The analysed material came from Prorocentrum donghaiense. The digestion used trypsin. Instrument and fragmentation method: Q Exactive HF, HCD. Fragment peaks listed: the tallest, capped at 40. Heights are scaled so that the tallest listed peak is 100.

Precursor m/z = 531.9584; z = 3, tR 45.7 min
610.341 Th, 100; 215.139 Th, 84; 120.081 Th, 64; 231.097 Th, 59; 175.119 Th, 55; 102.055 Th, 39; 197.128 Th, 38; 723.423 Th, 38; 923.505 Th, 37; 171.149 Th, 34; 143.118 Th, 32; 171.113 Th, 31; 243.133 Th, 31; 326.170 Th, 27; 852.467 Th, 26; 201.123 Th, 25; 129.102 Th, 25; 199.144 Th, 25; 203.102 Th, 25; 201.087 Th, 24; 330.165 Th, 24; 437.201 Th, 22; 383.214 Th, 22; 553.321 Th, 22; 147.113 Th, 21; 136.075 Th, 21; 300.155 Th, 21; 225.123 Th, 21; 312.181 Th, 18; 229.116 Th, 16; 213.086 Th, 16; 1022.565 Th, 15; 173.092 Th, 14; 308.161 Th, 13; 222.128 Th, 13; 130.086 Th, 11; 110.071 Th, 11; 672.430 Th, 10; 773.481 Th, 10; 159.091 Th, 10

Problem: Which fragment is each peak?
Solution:
102.055 → a1+
110.071 → immonium H
143.118 → VA-CO internal
171.113 → VA internal
171.149 → VV-CO internal
173.092 → AE-CO internal
175.119 → y1+
199.144 → VV internal
201.087 → AE internal
201.123 → EV-CO internal
203.102 → TE-CO internal
213.086 → TE-H2O internal
215.139 → a2+
225.123 → b2-H2O+
229.116 → EV internal
231.097 → TE internal
243.133 → b2+
300.155 → VAE internal
326.170 → b3-H2O+
330.165 → TEV internal
383.214 → y3+
553.321 → y5+
610.341 → y6+
723.423 → y7+
852.467 → y8+
923.505 → y9+
1022.565 → y10+

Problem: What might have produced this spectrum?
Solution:
1. ELTEVVAELGGLAHR - very high

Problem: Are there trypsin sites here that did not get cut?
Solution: There are none.